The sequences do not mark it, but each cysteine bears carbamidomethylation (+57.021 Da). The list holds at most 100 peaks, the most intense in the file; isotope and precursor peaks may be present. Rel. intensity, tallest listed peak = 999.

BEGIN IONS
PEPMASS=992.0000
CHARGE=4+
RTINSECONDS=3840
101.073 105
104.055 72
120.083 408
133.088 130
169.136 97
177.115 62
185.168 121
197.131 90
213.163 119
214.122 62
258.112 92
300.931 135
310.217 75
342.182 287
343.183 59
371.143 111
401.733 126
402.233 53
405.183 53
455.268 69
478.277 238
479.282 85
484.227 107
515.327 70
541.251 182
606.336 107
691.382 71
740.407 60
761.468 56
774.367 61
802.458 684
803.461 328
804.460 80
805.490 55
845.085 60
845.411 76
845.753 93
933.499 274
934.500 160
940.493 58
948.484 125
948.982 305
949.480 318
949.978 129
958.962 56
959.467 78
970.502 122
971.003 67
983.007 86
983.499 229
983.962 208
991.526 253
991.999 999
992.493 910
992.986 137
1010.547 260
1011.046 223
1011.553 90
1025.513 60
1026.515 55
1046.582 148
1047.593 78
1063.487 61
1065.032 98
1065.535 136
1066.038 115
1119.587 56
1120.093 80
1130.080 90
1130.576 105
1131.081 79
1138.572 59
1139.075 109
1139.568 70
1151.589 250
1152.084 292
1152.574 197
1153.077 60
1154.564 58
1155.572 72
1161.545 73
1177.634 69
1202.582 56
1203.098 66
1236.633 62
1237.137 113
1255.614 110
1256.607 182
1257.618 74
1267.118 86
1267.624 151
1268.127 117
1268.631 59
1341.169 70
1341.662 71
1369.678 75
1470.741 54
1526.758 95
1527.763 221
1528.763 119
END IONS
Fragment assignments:
| m/z | ion |
|---|---|
| 101.07 | Q immonium |
| 104.06 | M immonium |
| 120.08 | F immonium |
| 185.17 | a2 |
| 213.16 | b2 |
| 310.22 | b3 |
| 401.73 | y8(2+) |
| 402.23 | y8(2+) iso1 |
| 405.18 | internal FQE |
| 478.28 | y4 |
| 479.28 | y4 iso1 |
| 606.34 | y6 |
| 802.46 | y8 |
| 803.46 | y8 iso1 |
| 804.46 | y8 iso2 |
| 933.50 | y9 |
| 934.50 | y9 iso1 |
| 992.00 | precursor(4+) |
| 1046.58 | y10 |
| 1047.59 | y10 iso1 |
| 1177.63 | y11 |
| 1256.61 | b23(2+) |
Candidates:
1. VLPTPM[Oxidation]M[Oxidation]NIINGGSHADNKVDFQEFMIMPVGAPSFK (0.55)
Another precursor seems to contribute: VNQIGTLTETFDAIEMAK, charge 2, m/z 991.02; its peaks: b2 214.12, b3 342.18, b4 455.27, y9 1025.51, y10 1154.56, y11 1255.61, y14 1526.76

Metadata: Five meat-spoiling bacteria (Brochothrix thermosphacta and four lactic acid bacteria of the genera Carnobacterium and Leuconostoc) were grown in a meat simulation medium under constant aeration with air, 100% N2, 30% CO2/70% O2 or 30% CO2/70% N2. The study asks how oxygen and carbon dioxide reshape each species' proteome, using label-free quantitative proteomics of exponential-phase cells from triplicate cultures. Conditions of this sample: material: bacterial cells; medium: meat simulation medium; time: exponential growth phase. Peptides were produced with trypsin as the protease. Instrument: Q Exactive HF-X, HCD.